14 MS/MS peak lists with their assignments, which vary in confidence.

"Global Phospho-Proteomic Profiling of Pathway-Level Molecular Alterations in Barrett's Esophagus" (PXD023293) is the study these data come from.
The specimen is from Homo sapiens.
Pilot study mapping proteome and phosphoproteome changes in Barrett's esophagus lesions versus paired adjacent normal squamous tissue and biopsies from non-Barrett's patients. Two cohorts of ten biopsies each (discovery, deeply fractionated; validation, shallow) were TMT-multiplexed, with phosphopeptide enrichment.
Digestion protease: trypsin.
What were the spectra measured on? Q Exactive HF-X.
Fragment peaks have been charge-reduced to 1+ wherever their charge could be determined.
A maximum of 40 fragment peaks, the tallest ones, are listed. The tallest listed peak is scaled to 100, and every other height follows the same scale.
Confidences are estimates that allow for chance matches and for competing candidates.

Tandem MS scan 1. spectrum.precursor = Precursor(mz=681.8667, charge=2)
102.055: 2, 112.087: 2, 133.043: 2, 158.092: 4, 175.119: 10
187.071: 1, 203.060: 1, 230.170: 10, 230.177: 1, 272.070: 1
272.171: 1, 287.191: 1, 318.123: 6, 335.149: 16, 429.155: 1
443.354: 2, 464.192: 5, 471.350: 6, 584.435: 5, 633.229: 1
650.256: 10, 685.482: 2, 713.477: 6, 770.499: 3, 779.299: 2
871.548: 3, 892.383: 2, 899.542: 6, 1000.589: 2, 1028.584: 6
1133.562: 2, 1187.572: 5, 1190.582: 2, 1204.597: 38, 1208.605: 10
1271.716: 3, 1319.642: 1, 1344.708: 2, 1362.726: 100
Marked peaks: y1 (175.119), y2 (335.149), y3 (464.192), y5 (650.256), y6 (779.299), y7 (892.383), b2 (471.350), b3 (584.435), b4 (713.477), b5 (770.499), b6 (899.542), b7 (1028.584), y1-NH3 (158.092), y2-NH3 (318.123), y5-NH3 (633.229), a2 (443.354), a4 (685.482), a6 (871.548), a7 (1000.589), parent (1362.726), imm. E (102.055), imm. R-NH3 (112.087), imm. C(cam) (133.043), tag ion (230.170)
First choice: (+229.16)-KLLEGEEC(+57.02)R
P(correct): 75%
Close rivals: K(+229.16)LLEGEEC(+57.02)R [20%]

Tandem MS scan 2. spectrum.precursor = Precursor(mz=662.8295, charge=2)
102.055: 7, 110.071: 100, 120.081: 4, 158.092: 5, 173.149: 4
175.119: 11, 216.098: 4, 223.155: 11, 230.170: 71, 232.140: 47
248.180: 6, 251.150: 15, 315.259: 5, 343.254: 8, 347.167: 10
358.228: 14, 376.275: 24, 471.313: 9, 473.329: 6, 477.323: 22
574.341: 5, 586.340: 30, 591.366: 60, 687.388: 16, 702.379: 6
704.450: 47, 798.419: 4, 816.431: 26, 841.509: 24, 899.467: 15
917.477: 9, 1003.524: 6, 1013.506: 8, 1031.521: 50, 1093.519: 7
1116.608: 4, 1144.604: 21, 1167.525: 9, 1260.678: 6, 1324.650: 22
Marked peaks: y1 (175.119), y2 (232.140), y3 (347.167), b1 (343.254), b4 (702.379), b7 (1093.519), y1-NH3 (158.092), a1 (315.259), parent (1324.650), imm. E (102.055), imm. F (120.081), tag ion (230.170)
First choice: (+229.16)-LC(+57.02)QAFEN(+0.98)GR
P(correct): 85%
Calculated mass: 1323.6444 Da
Intensity explained: 27%
Organism: Homo sapiens

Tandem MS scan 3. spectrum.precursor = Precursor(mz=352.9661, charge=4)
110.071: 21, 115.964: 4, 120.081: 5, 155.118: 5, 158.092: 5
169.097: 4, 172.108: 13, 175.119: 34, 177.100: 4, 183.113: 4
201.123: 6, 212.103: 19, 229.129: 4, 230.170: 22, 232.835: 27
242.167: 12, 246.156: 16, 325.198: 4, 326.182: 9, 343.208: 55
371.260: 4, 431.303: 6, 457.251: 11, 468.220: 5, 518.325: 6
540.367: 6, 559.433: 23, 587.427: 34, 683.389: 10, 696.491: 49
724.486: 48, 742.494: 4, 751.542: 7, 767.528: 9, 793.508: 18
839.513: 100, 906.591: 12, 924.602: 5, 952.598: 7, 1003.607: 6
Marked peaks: y1 (175.119), y2 (246.156), y3 (343.208), y3^2+ (172.108), y4 (457.251), y4^2+ (229.129), b1 (587.427), b2 (724.486), b2^3+ (242.167), b3 (839.513), b4 (952.598), y1-NH3 (158.092), y3-H2O (325.198), y3-NH3 (326.182), a1 (559.433), a2 (696.491), a4 (924.602), internal-PA (169.097), internal-NP (212.103), imm. H (110.071), tag ion (230.170)
First choice: (+229.16)-K(+229.16)HN(+0.98)LNPAR
P(correct): 95%
Calculated mass: 1407.8352 Da
Intensity explained: 77%

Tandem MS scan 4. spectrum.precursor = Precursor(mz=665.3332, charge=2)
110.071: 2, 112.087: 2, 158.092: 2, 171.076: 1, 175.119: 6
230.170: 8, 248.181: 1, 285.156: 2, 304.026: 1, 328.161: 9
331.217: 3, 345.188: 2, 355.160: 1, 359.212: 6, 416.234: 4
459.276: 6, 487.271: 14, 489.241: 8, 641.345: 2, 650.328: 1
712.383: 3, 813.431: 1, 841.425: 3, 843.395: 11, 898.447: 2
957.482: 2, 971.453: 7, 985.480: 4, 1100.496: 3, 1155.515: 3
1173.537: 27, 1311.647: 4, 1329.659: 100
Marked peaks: y1 (175.119), y3 (345.188), y5 (489.241), y9 (843.395), y11 (971.453), b1 (359.212), b2 (416.234), b3 (487.271), b5 (641.345), b6 (712.383), b7 (841.425), b8 (898.447), b9 (985.480), y1-NH3 (158.092), y3-NH3 (328.161), a1 (331.217), a3 (459.276), a7 (813.431), a9 (957.482), parent (1329.659), internal-PGAE (355.160), imm. R-NH3 (112.087), tag ion (230.170)
First choice: (+229.16)-EGAPGAEGSP(+15.99)GR
P(correct): 75%

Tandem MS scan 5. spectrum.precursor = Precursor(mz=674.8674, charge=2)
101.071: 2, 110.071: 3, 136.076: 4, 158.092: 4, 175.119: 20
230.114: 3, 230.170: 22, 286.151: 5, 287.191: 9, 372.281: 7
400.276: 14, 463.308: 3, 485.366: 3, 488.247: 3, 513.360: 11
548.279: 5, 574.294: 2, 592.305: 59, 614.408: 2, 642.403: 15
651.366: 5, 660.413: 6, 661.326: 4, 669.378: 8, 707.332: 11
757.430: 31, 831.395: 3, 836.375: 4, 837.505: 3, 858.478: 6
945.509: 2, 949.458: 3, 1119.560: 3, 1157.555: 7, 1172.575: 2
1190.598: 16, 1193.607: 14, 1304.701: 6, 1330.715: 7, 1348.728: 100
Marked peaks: y1 (175.119), y5 (592.305), y6 (707.332), y7 (836.375), y8 (949.458), b1 (287.191), b2 (400.276), b3 (513.360), b4 (642.403), b5 (757.430), b6 (858.478), b7 (945.509), y1-NH3 (158.092), y2-NH3 (286.151), y5-H2O (574.294), a2 (372.281), a3 (485.366), a4 (614.408), parent (1348.728), internal-TQ (230.114), imm. Q (101.071), tag ion (230.170)
First choice: (+229.16)-GLIEN(+0.98)TSTQR
P(correct): 99%
Calculated mass: 1347.7197 Da
Intensity explained: 77%
Organism: Homo sapiens

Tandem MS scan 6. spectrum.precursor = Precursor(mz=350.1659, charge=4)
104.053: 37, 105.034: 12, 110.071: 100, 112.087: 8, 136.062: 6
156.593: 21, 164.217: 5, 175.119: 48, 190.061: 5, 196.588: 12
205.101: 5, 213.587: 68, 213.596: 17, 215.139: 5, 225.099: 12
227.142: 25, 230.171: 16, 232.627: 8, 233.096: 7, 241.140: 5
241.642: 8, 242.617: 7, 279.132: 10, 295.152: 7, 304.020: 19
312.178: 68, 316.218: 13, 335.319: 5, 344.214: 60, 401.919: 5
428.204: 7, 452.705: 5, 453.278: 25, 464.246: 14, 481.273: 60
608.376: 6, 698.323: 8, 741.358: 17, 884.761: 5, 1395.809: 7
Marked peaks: y1 (175.119), y2 (312.178), y2^2+ (156.593), y4^2+ (242.617), b1 (344.214), b2 (481.273), b2^2+ (241.140), b4 (741.358), b5^2+ (428.204), y2-NH3 (295.152), y3-H2O^2+ (205.101), b2-NH3 (464.246), b2-NH3^2+ (232.627), a1 (316.218), a2 (453.278), parent^2+ (698.323), imm. M (104.053), imm. H (110.071), imm. R-NH3 (112.087), tag ion (230.171)
First choice: (+229.16)-NHMENGGDHR at M+2
P(correct): 99%
Calculated mass: 1394.6312 Da
Intensity explained: 69%
Organism: Homo sapiens

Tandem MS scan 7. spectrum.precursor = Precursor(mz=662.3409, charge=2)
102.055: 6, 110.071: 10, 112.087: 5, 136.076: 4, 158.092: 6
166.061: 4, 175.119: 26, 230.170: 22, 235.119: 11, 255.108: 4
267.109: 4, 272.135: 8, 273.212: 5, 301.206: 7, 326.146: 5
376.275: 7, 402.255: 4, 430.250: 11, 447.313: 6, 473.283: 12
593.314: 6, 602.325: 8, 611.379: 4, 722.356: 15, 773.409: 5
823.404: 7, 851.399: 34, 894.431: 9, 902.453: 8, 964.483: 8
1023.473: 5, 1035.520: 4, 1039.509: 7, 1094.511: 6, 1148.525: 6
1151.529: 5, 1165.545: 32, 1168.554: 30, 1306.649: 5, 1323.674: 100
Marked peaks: y1 (175.119), y4 (473.283), y5 (602.325), y7 (894.431), y8 (1023.473), b1 (301.206), b2 (430.250), b3 (593.314), b4 (722.356), b5 (851.399), b6 (964.483), b7 (1035.520), y1-NH3 (158.092), y2-NH3 (272.135), a1 (273.212), a2 (402.255), a5 (823.404), parent (1323.674), imm. E (102.055), imm. R-NH3 (112.087), imm. Y (136.076), tag ion (230.170)
First choice: (+229.16)-AQ(+0.98)YEEIANR
P(correct): 99%
Calculated mass: 1322.6669 Da
Intensity explained: 66%
Organism: Homo sapiens

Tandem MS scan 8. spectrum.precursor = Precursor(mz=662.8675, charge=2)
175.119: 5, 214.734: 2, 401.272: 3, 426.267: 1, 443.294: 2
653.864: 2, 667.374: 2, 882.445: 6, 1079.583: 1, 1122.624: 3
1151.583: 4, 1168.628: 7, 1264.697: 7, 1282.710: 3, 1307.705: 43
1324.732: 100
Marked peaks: y1 (175.119), y10 (882.445), b2 (443.294), b10 (1079.583), b2-NH3 (426.267), b5-NH3 (667.374), parent-H2O^2+ (653.864), parent (1324.732)
First choice: (+229.16)-GRP(+15.99)GAP(+15.99)GPAGAR
P(correct): 35%

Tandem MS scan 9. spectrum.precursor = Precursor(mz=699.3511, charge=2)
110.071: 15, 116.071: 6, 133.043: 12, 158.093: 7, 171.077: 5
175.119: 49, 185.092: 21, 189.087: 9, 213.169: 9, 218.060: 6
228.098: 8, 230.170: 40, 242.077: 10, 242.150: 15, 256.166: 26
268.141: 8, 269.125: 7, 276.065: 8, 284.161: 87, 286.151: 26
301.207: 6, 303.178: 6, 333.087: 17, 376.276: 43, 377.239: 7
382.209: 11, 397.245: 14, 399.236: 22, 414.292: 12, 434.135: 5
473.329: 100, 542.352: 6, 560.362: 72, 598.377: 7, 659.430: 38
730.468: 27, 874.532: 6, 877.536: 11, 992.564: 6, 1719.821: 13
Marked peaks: y1 (376.276), y2 (473.329), y3 (560.362), y4 (659.430), y5 (730.468), y6 (877.536), y7 (992.564), b2 (189.087), y3-H2O (542.352), b2-H2O (171.077), b3-H2O (228.098), internal-SP (185.092), internal-GC(+57.02) (218.060), internal-C(+57.02)D (276.065), internal-VSP (284.161), internal-GC(+57.02)D (333.087), internal-TGC(+57.02)D (434.135), imm. C(cam) (133.043), tag ion (230.170)
First choice: STGC(+57.02)DFAVSPK(+229.16)
P(correct): 99%
Calculated mass: 1396.6860 Da
Intensity explained: 65%
Organism: Homo sapiens

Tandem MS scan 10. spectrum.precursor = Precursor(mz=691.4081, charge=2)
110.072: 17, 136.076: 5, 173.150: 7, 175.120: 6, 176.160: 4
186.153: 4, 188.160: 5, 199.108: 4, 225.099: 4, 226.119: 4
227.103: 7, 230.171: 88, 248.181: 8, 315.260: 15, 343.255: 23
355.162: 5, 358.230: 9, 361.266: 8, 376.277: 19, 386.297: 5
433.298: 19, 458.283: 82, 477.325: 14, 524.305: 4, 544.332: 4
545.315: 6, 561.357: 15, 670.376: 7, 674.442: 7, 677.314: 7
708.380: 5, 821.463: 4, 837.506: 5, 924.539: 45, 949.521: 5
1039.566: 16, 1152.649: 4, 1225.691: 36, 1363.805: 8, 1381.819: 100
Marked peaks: y1 (376.277), y2 (433.298), y3 (561.357), y4 (674.442), y5 (837.506), y6 (924.539), y7 (1039.566), b1 (343.255), b2 (458.283), b3 (545.315), b4 (708.380), b5 (821.463), b6 (949.521), y3-NH3 (544.332), a1 (315.260), parent (1381.819), imm. Y (136.076), tag ion (230.171)
First choice: (+229.16)-LN(+0.98)SYIQGK(+229.16)
P(correct): 99%
Calculated mass: 1380.8019 Da
Intensity explained: 73%
Organism: Homo sapiens

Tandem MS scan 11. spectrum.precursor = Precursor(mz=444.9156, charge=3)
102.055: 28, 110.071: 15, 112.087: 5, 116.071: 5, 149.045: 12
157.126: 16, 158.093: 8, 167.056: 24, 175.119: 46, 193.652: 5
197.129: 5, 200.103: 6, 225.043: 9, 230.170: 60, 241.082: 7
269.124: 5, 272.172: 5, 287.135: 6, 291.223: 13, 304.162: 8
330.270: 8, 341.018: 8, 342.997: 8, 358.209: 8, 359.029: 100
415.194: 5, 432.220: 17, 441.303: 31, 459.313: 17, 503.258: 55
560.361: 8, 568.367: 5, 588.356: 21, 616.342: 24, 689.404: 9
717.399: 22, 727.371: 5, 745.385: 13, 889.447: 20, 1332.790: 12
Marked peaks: y1 (175.119), y2 (304.162), y3 (432.220), y4 (503.258), y5 (616.342), y6 (745.385), b2 (459.313), b3 (588.356), b4 (717.399), y1-NH3 (158.093), y2-NH3 (287.135), y3-NH3 (415.194), y6-H2O (727.371), b2-H2O (441.303), a1 (330.270), a3 (560.361), a4 (689.404), internal-AQ (200.103), imm. E (102.055), imm. R-NH3 (112.087), tag ion (230.170)
First choice: K(+229.16)TEEIAQER
P(correct): 75%
Close rivals: (+229.16)-KTEEIAQER [20%]

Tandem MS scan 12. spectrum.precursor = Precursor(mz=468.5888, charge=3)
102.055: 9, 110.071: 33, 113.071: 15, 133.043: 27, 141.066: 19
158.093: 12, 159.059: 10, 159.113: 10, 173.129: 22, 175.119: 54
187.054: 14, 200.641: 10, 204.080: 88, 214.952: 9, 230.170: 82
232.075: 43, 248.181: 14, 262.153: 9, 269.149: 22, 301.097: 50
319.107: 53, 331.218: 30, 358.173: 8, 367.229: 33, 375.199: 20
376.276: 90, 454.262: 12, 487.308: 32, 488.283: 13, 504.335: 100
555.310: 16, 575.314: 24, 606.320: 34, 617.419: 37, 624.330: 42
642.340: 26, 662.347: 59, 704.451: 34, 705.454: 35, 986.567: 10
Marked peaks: y1 (175.119), y3 (375.199), y4 (488.283), y5 (575.314), y6 (662.347), b1 (367.229), b2 (454.262), b3 (555.310), b4 (642.340), y1-NH3 (158.093), y3-NH3 (358.173), b3-H2O^2+ (269.149), b4-H2O (624.330), imm. E (102.055), imm. H (110.071), tag ion (230.170)
First choice: (+229.16)-HSTSVSSLAER at M+1
P(correct): 99%
Calculated mass: 1401.7415 Da
Intensity explained: 37%
Organism: Homo sapiens

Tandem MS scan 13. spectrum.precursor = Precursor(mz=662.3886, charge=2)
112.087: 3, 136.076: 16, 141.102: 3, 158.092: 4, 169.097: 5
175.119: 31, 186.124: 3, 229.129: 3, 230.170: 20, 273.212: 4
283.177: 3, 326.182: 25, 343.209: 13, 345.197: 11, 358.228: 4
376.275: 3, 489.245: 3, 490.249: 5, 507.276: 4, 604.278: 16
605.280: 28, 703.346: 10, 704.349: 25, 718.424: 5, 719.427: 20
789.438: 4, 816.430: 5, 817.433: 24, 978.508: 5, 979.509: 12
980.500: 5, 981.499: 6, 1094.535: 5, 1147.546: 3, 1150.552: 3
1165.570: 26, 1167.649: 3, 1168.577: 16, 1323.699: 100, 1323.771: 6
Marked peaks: y1 (376.275), b1 (358.228), parent (1323.771), tag ion (230.170)
First choice: (+229.16)-QGTMTLSK(+229.16)
P(correct): 25%

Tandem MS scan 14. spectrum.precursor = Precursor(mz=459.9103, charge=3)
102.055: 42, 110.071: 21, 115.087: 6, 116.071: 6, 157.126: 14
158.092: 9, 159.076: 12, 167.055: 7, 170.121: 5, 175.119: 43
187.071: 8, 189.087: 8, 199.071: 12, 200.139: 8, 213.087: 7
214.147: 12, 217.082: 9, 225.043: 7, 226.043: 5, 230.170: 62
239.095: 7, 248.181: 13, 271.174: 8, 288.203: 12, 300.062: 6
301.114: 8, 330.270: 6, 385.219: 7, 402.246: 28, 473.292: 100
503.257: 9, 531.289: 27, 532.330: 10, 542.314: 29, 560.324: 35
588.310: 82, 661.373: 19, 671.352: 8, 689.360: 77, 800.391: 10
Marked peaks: y1 (175.119), y2 (288.203), y3 (402.246), y4 (531.289), y5 (588.310), b2 (473.292), b3 (560.324), b4 (689.360), y1-NH3 (158.092), y2-NH3 (271.174), y3-NH3 (385.219), y7-H2O (800.391), b3-H2O (542.314), b4-H2O (671.352), a1 (330.270), a3 (532.330), a4 (661.373), internal-TG (159.076), internal-GE (187.071), internal-SE-CO (189.087), internal-SE-H2O (199.071), internal-SE (217.082), internal-GEN (301.114), imm. E (102.055), tag ion (230.170)
First choice: K(+229.16)DSETGENIR
P(correct): 90%
Close rivals: (+229.16)-KDSETGENIR [10%]
Calculated mass: 1376.7099 Da
Intensity explained: 84%
Organism: Homo sapiens